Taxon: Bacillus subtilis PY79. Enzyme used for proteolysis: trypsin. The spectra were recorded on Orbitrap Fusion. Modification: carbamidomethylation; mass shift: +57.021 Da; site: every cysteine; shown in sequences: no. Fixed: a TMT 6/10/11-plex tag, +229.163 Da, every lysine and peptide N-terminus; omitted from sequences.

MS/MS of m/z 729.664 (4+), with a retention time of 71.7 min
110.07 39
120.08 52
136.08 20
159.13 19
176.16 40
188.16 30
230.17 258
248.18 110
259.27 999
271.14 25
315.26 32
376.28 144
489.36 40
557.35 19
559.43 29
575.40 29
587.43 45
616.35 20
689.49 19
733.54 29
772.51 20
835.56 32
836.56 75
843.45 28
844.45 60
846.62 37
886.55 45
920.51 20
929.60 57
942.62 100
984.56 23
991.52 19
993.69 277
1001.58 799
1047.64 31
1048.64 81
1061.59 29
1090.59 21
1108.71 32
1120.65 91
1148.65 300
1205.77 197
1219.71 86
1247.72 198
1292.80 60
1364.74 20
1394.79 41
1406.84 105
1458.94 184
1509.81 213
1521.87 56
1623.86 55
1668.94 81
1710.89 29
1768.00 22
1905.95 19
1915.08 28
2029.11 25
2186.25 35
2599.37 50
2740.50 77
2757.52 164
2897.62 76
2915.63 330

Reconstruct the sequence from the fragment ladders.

The 4+ precursor at m/z 729.664 corresponds to a neutral mass of 2914.627 Da.

Reading the y ions from the C-terminus, with water plus a proton (19.018) as the start:
y1 376.28: +357.26 = K(+229.16)
y2 733.54: +357.26 = K(+229.16)
y3 846.62: +113.08 = L/I
y4 993.69: +147.07 = F
y5 1108.71: +115.02 = D
y6 1205.77: +97.06 = P
y7 1292.80: +87.03 = S
y8 1406.84: +114.04 = N
y9 1521.87: +115.03 = D
y10 1668.94: +147.07 = F
y11 1768.00: +99.06 = V
y12 1915.08: +147.08 = F
Beyond the last y ion, up to the whole peptide (MH+): 1000.55 = a gap, not read here

b fragments, read from the N-terminus, starting with one proton (1.007):
b1 587.43: +586.42 = K(+229.16) with the terminal +229.16
b3 772.51: +185.08 = a gap consistent with A + N, or G + Q
b4 886.55: +114.04 = N
b5 1001.58: +115.03 = D
b6 1148.65: +147.07 = F
b7 1247.72: +99.07 = V
b8 1394.79: +147.07 = F
b9 1509.81: +115.02 = D
b10 1623.86: +114.05 = N
b11 1710.89: +87.03 = S

From these steps alone: K{185.08}NDFVFDNSPDFLKK. L = Leu or Ile.

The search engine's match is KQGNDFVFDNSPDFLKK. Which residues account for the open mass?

185.08 = QG (calculated 185.080)
Peptide mass: 2914.636 Da (calculated).

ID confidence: 0.99
Ions assigned: y1 376.28 | y2 733.54 | y3 846.62 | y4 993.69 | y5 1108.71 | y6 1205.77 | y7 1292.80 | y8 1406.84 | y9 1521.87 | y10 1668.94 | y11 1768.00 | y12 1915.08 | b1 587.43 | b3 772.51 | b4 886.55 | b5 1001.58 | b6 1148.65 | b7 1247.72 | b8 1394.79 | b9 1509.81 | b10 1623.86 | b11 1710.89 | b5-NH3 984.56 | b13-NH3 1905.95 | a1 559.43 | a6 1120.65 | precursor 2915.63 | F immonium 120.08 | tag ion 230.17